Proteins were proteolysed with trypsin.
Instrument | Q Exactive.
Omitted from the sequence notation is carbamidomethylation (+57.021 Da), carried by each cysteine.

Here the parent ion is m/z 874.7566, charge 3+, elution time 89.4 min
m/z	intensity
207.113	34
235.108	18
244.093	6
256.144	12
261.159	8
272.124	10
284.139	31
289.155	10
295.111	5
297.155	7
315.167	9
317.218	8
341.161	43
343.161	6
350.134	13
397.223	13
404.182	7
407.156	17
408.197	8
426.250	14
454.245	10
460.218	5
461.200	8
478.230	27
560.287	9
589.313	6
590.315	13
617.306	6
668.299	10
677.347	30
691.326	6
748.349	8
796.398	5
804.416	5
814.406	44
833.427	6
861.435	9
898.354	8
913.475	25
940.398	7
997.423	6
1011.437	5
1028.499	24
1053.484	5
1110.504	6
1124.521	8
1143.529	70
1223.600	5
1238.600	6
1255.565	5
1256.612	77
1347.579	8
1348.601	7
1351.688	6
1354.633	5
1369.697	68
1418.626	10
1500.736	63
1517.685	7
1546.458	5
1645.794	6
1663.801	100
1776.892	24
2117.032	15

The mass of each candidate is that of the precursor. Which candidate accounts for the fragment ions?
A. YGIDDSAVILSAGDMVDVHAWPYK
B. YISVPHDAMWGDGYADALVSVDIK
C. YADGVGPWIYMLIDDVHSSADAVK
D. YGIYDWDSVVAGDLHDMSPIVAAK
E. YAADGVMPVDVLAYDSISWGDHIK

C: YADGVGPWIYMLIDDVHSSADAVK.

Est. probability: 99%
Fragment ions: y3+ = 317.218, y6+ = 590.315, y7+ = 677.347, y8+ = 814.406, y9+ = 913.475, y10+ = 1028.499, y11+ = 1143.529, y12+ = 1256.612, y13+ = 1369.697, y14+ = 1500.736, y15+ = 1663.801, y16+ = 1776.892, y19+ = 2117.032, b2+ = 235.108, b3+ = 350.134, b4+ = 407.156, y8-H2O+ = 796.398, y13-H2O+ = 1351.688, y15-H2O+ = 1645.794, a2+ = 207.113, int. ADG = 244.093, int. PW-CO = 256.144, int. DGV = 272.124, int. PW = 284.139, int. YM = 295.111, int. GPW = 341.161, int. ADGV = 343.161, int. PWI = 397.223, int. IYM = 408.197, int. GPWI = 454.245, int. PWIY = 560.287, int. PWIYM = 691.326, int. PWIYML = 804.416